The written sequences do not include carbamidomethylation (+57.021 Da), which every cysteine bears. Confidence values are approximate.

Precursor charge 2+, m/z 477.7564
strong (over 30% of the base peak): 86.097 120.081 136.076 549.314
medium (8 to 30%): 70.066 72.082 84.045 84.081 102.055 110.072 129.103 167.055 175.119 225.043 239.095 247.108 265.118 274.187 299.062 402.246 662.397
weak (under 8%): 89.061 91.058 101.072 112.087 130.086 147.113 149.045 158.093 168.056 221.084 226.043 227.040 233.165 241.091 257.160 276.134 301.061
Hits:
1) EYLFQVR | 99%
PTMs: none | Calculated mass: 953.4971 Da | Explained intensity: 65% | Bond coverage: 5 of 6 | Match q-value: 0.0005 | Measured neutral mass: 953.498 Da
Peak labels: 86.097 = imm(L/I) | 120.081 = imm(F) | 549.314 = y4 | 136.076 = imm(Y) | 265.118 = a2 | 175.119 = y1 | 662.397 = y5 | 72.082 = imm(V) | 402.246 = y3 | 84.045 = imm(E-H2O) | 102.055 = a1 | 274.187 = y2 | 276.134 = FQ internal | 101.072 = imm(Q) | 158.093 = y1-NH3 | 257.160 = y2-NH3 | 112.087 = imm(R-NH3)

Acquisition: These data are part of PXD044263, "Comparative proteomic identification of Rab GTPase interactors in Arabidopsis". Biological source: Arabidopsis thaliana. Sample details: strain: Col-0; material: roots; treatment: naphthyl acetic acid; dose: 5 µM; time: 3 days after treatment (17 days growth); medium: 0.3x Murashige and Skoog, 1% sucrose, liquid; extract: anti-GFP co-immunoprecipitation of crosslinked microsomes. The digest was prepared with trypsin. Spectra were acquired on Q Exactive.